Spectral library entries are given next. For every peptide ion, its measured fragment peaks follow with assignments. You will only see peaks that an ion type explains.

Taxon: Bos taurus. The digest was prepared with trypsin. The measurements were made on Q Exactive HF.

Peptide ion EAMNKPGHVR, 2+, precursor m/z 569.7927
104.0529 [0.13] (M immonium)
173.0914 [0.08] (a2)
175.1187 [0.19] (y1)
201.0864 [0.21] (b2)
243.1455 [0.14] (internal-NK)
404.2328 [0.12] (y7²⁺)
468.2678 [0.09] (y4)
469.7564 [0.08] (y8²⁺)
505.2710 [0.12] (y9²⁺)
560.7892 [0.34] (prec-H2O²⁺)
565.3204 [1.00] (y5)
693.4082 [0.13] (y6)
Estimated probability: 99%

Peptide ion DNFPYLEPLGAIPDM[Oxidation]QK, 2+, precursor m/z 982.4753
136.0748 [0.09] (Y immonium)
147.1131 [0.16] (y1)
230.0760 [0.25] (b2)
258.1453 [0.09] (y2-NH3)
275.1697 [0.15] (y2)
422.2043 [0.12] (y3)
634.2822 [1.00] (y5)
875.4272 [0.15] (y8)
1021.5653 [0.17] (y10-CH4SO)
1085.5619 [0.73] (y10)
1196.5898 [0.17] (y11-H2O)
1214.6174 [0.12] (y11)
Estimated probability: 99%

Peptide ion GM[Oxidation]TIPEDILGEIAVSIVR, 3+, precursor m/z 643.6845
143.1178 [0.08] (internal-LG-CO)
157.1332 [0.05] (internal-IA-CO)
158.0925 [0.06] (y1-NH3)
171.1132 [0.06] (internal-LG)
175.1190 [0.26] (y1)
185.1292 [0.05] (internal-IA)
187.0713 [0.11] (internal-GE)
199.1081 [0.06] (internal-PE-CO)
199.1803 [0.11] (internal-IL-CO)
201.1240 [0.09] (internal-SI)
205.0642 [0.27] (b2)
227.1029 [0.12] (internal-PE)
227.1755 [0.15] (internal-IL)
274.1866 [0.10] (y2)
288.1011 [0.43] (b3-H2O)
300.1556 [0.12] (internal-LGE)
306.1118 [0.33] (b3)
342.1299 [0.35] (internal-PED)
387.2709 [0.15] (y3)
391.1979 [0.11] (a4)
401.1863 [0.41] (b4-H2O)
419.1943 [0.17] (b4)
455.2141 [0.29] (internal-IPED)
474.3043 [0.60] (y4)
568.2956 [0.15] (internal-PEDIL)
573.3725 [0.75] (y5)
626.3973 [0.06] (y6-H2O)
742.3013 [0.08] (b7-H2O)
755.9236 [0.08] (y14²⁺)
757.4956 [0.44] (y7)
760.3116 [0.10] (b7)
855.3988 [0.17] (b8-H2O)
873.3987 [0.09] (b8)
886.5313 [0.12] (y8)
926.5258 [0.05] (y9-NH3)
943.5556 [1.00] (y9)
1056.6445 [0.25] (y10)
1154.5343 [0.09] (b11-H2O)
1172.5580 [0.05] (b11)
Estimated probability: 99%

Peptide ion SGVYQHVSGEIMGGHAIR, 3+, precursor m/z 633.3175
136.0757 [0.51] (Y immonium)
175.1191 [0.60] (y1)
244.1287 [0.30] (b3)
288.2029 [0.16] (y2)
359.2414 [0.15] (y3)
429.1849 [0.21] (internal-YQH)
528.2575 [0.16] (internal-VYQH)
553.3118 [0.19] (y5)
610.3438 [1.00] (y6)
672.3071 [0.18] (b6)
682.3465 [0.22] (y13²⁺)
682.8546 [0.27] (y13²⁺ iso1)
741.3813 [0.82] (y7)
771.3746 [0.19] (b7)
854.4557 [0.18] (y8)
1044.4734 [0.52] (b10)
1127.5710 [0.19] (y11)
1157.5419 [0.17] (b11)
Estimated probability: 99%

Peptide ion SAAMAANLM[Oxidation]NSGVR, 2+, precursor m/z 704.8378
104.0529 [0.13] (M immonium)
159.0766 [0.40] (b2)
175.0904 [0.18] (internal-AM-CO)
175.1190 [0.34] (y1)
203.0854 [0.19] (internal-AM)
230.1134 [1.00] (b3)
361.1554 [0.26] (b4)
414.1779 [0.13] (b5-H2O)
432.1929 [0.17] (b5)
485.2176 [0.12] (b6-H2O)
532.2829 [0.20] (y5)
615.3185 [0.15] (y6-CH4SO)
679.3191 [0.29] (y6)
842.4512 [0.35] (y8-CH4SO)
906.4471 [0.44] (y8)
913.4800 [0.51] (y9-CH4SO)
977.4836 [0.47] (y9)
984.5182 [0.36] (y10-CH4SO)
Estimated probability: 99%